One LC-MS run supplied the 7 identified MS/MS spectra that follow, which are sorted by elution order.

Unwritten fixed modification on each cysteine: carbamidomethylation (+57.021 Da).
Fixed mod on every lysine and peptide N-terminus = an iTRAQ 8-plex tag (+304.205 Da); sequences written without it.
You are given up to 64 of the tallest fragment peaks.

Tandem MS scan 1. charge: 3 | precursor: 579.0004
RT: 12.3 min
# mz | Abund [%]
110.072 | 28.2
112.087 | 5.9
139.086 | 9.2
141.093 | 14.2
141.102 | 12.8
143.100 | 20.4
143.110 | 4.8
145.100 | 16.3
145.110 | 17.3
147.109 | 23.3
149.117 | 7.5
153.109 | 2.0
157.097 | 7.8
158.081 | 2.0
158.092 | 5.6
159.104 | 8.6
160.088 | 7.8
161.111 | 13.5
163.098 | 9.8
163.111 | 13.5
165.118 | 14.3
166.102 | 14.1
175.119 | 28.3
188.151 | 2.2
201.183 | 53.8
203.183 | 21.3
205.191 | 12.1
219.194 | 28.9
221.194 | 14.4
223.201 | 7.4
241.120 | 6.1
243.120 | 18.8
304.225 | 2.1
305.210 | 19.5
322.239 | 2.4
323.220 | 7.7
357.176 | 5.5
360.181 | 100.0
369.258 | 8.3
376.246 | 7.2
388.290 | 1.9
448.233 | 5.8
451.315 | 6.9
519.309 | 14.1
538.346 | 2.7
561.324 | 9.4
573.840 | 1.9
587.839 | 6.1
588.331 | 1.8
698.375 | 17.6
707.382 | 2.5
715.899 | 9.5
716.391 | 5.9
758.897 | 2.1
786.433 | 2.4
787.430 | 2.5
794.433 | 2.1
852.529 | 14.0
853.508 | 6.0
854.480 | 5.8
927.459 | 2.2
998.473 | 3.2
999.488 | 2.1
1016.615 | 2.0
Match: KANDHLAMAR
P(correct): 99%
Lower-ranked matches: none in contention
Modifications: only the fixed ones
Elemental formula: C60[13C]14H127N23[15N]2O20S
Cleavages seen: 6 of 9
Assigned peaks: 110.072 [H immonium]; 112.087 [R-NH3 immonium]; 158.092 [y1-NH3]; 175.119 [y1]; 305.210 [whole tag]; 369.258 [b1^2]; 448.233 [y4]; 519.309 [b4^2]; 561.324 [y5]; 587.839 [b5^2]; 698.375 [y6]; 927.459 [y8]; 998.473 [y9]

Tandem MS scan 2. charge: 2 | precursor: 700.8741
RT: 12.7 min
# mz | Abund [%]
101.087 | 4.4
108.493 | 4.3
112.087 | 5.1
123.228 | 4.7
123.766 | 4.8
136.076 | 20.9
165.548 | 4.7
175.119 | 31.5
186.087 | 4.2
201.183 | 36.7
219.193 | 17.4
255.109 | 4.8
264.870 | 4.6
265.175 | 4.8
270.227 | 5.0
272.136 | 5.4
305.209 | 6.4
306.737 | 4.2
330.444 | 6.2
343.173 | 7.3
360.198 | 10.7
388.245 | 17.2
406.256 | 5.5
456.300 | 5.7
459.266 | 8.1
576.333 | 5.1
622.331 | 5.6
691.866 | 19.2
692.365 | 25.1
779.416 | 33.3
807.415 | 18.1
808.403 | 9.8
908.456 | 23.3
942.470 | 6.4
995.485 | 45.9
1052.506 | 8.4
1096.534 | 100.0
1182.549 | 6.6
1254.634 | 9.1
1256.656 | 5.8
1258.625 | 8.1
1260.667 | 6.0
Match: TSTGQYVANR
P(correct): 99%
Lower-ranked matches: none in contention
Modifications: only the fixed ones
Elemental formula: C52[13C]7H97N18[15N]O20
Cleavages seen: 7 of 9
Assigned peaks: 112.087 [R-NH3 immonium]; 136.076 [Y immonium]; 175.119 [y1]; 186.087 [internal GQ]; 272.136 [y2-NH3]; 343.173 [y3-NH3]; 360.198 [y3]; 406.256 [b1]; 459.266 [y4]; 576.333 [b3-H2O]; 622.331 [y5]; 691.866 [precursor-H2O^2]; 692.365 [precursor-NH3^2]; 779.416 [b5]; 807.415 [y7]; 908.456 [y8]; 942.470 [b6]; 995.485 [y9]

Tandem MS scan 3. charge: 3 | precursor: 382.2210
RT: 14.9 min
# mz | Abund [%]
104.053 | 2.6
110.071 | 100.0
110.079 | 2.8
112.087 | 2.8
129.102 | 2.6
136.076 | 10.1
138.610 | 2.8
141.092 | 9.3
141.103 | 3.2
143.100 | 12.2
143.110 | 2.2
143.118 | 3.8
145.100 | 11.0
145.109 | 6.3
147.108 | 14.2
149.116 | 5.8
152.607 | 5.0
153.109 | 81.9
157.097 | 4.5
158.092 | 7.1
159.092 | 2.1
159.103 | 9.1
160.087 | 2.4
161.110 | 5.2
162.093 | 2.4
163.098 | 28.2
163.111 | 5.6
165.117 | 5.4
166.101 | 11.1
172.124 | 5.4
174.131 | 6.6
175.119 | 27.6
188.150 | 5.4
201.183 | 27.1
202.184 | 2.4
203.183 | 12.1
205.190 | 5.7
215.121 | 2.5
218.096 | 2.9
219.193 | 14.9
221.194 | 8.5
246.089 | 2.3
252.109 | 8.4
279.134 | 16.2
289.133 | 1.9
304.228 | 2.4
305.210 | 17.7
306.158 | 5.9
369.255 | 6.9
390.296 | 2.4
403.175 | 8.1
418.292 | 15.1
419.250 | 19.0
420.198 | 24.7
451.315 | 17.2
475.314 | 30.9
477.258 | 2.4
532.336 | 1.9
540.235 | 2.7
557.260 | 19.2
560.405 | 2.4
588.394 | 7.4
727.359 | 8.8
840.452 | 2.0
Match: LGLHNMR
P(correct): 99%
Lower-ranked matches: none in contention
Modifications: only the fixed ones
Elemental formula: C42[13C]7H85N16[15N]O12S
Cleavages seen: 6 of 6
Assigned peaks: 104.053 [M immonium]; 110.071 [H immonium]; 112.087 [R-NH3 immonium]; 158.092 [y1-NH3]; 175.119 [y1]; 218.096 [internal NM-CO]; 246.089 [internal NM]; 279.134 [y4^2]; 289.133 [y2-NH3]; 305.210 [whole tag]; 306.158 [y2]; 390.296 [a1]; 403.175 [y3-NH3]; 418.292 [b1]; 420.198 [y3]; 475.314 [b2]; 477.258 [b6-NH3^2]; 540.235 [y4-NH3]; 557.260 [y4]; 560.405 [a3]; 588.394 [b3]; 727.359 [y6]

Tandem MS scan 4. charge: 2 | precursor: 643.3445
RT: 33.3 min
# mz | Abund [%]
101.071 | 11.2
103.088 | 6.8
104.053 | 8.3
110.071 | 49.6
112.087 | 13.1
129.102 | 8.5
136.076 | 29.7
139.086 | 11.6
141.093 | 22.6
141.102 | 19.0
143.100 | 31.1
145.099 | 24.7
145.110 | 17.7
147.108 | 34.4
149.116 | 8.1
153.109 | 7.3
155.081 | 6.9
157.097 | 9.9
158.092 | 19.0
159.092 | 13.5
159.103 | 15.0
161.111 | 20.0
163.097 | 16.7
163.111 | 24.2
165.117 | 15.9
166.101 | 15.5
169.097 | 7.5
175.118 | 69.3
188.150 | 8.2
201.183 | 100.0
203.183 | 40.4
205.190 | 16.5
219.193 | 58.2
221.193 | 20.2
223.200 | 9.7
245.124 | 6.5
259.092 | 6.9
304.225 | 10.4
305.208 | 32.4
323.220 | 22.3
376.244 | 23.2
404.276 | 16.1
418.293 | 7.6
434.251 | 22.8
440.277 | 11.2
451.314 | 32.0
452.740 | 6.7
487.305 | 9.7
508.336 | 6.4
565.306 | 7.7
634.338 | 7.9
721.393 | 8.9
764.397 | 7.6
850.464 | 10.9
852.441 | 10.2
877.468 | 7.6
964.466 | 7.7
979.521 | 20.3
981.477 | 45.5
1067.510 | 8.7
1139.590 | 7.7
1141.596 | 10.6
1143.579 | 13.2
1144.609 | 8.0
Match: EQMAIFSR
P(correct): 90%
Lower-ranked matches: none in contention
Modifications: only the fixed ones
Elemental formula: C49[13C]7H92N15[15N]O16S
Cleavages seen: 4 of 7
Assigned peaks: 101.071 [Q immonium]; 104.053 [M immonium]; 112.087 [R-NH3 immonium]; 158.092 [y1-NH3]; 175.118 [y1]; 245.124 [y2-NH3]; 434.251 [b1]; 634.338 [precursor-H2O^2]; 764.397 [b4]; 852.441 [y7]; 877.468 [b5]

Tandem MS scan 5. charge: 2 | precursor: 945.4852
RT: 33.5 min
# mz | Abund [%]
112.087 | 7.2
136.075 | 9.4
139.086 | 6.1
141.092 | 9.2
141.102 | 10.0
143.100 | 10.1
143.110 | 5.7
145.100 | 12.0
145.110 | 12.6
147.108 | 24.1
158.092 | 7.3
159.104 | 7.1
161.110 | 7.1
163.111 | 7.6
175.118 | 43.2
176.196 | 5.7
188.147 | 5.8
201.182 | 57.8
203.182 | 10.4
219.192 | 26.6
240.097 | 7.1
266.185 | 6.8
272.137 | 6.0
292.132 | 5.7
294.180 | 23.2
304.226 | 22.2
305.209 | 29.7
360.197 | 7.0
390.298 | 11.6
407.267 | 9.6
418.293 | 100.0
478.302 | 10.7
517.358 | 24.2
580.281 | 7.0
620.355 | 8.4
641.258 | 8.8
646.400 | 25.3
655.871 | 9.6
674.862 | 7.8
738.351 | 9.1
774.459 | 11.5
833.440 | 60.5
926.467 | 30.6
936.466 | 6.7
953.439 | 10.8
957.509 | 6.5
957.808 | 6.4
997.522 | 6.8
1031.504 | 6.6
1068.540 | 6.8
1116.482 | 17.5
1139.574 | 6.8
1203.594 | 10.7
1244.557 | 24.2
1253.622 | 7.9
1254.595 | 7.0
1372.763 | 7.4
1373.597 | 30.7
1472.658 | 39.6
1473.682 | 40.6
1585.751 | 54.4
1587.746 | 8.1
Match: LVEQYSQSAGYANR
P(correct): 99%
Lower-ranked matches: none in contention
Modifications: only the fixed ones
Elemental formula: C75[13C]7H128N23[15N]O27
Cleavages seen: 9 of 13
Assigned peaks: 112.087 [R-NH3 immonium]; 136.075 [Y immonium]; 158.092 [y1-NH3]; 175.118 [y1]; 272.137 [y2-NH3]; 305.209 [whole tag]; 360.197 [y3]; 390.298 [a1]; 418.293 [b1]; 517.358 [b2]; 580.281 [y5]; 646.400 [b3]; 738.351 [y7]; 774.459 [b4]; 936.466 [precursor-H2O^2]; 953.439 [y9]; 1116.482 [y10]; 1244.557 [y11]; 1373.597 [y12]; 1472.658 [y13]

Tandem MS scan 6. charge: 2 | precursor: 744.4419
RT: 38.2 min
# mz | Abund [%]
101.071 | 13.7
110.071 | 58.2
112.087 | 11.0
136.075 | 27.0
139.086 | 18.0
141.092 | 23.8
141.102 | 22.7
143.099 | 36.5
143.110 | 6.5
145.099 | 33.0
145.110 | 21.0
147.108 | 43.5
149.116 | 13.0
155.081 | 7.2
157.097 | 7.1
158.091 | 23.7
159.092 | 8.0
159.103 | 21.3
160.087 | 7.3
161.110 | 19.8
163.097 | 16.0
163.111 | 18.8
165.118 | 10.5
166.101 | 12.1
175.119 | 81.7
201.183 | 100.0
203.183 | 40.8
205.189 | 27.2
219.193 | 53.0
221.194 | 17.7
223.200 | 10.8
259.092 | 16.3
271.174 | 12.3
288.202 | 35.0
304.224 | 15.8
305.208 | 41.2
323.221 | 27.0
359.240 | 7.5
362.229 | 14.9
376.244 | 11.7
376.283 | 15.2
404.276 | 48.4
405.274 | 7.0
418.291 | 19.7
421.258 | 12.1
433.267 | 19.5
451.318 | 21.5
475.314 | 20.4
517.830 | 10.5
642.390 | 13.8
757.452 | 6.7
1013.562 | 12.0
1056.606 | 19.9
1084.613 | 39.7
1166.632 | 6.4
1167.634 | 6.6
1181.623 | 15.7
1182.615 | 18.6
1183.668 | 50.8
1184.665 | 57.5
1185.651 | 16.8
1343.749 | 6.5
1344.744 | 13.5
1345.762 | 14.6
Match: VAQQAVVEAIR
P(correct): 98%
Lower-ranked matches: none in contention
Modifications: only the fixed ones
Elemental formula: C58[13C]7H114N19[15N]O19
Cleavages seen: 6 of 10
Assigned peaks: 101.071 [Q immonium]; 112.087 [R-NH3 immonium]; 158.091 [y1-NH3]; 175.119 [y1]; 271.174 [y2-NH3]; 288.202 [y2]; 359.240 [y3]; 376.283 [a1]; 404.276 [b1]; 475.314 [b2]; 757.452 [y7]; 1013.562 [y9]; 1084.613 [y10]; 1183.668 [b9-NH3]; 1184.665 [b9-NH3 isotope]

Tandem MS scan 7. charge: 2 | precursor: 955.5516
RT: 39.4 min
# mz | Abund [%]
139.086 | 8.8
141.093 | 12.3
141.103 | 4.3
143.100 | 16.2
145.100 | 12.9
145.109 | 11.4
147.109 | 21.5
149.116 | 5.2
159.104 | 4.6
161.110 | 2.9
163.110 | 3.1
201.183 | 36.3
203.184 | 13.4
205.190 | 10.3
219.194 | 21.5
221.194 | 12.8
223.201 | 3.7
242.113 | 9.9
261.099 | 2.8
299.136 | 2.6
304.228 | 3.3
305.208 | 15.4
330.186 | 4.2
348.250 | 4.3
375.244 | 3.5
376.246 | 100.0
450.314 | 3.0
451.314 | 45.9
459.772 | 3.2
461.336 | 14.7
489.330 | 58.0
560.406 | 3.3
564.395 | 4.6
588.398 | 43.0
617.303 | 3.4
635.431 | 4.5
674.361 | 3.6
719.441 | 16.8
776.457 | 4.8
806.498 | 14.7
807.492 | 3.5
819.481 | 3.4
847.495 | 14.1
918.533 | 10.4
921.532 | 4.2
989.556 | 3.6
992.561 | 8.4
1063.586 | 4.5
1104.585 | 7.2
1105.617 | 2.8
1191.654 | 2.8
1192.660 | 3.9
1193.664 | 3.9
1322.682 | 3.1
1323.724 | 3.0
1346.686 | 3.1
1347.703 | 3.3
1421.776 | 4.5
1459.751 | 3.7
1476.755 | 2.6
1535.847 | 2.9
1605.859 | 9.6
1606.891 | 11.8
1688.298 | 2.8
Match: AIVMGAAADGNALK
P(correct): 99%
Lower-ranked matches: none in contention
Modifications: only the fixed ones
Elemental formula: C69[13C]14H144N22[15N]2O24S
Cleavages seen: 12 of 13
Assigned peaks: 305.208 [whole tag]; 348.250 [a1]; 376.246 [b1]; 451.314 [y1]; 461.336 [a2]; 489.330 [b2]; 560.406 [a3]; 564.395 [y2]; 588.398 [b3]; 635.431 [y3]; 719.441 [b4]; 776.457 [b5]; 806.498 [y5]; 847.495 [b6]; 918.533 [b7]; 921.532 [y6]; 989.556 [b8]; 992.561 [y7]; 1063.586 [y8]; 1104.585 [b9]; 1191.654 [y10]; 1192.660 [y10 isotope]; 1193.664 [y10 2nd isotope]; 1322.682 [y11]; 1346.686 [b12]; 1421.776 [y12]; 1459.751 [b13]

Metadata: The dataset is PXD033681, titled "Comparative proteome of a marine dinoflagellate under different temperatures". Source organism: Prorocentrum donghaiense. Trizol protein extraction, reduction/alkylation, trypsin digestion, C18 desalting, iTRAQ 8-plex labelling, high-pH reversed-phase fractionation, nano-LC-MS/MS on a Q Exactive. The enzyme used for digestion was trypsin. For these measurements the instrument was Q Exactive and fragmentation was done by HCD.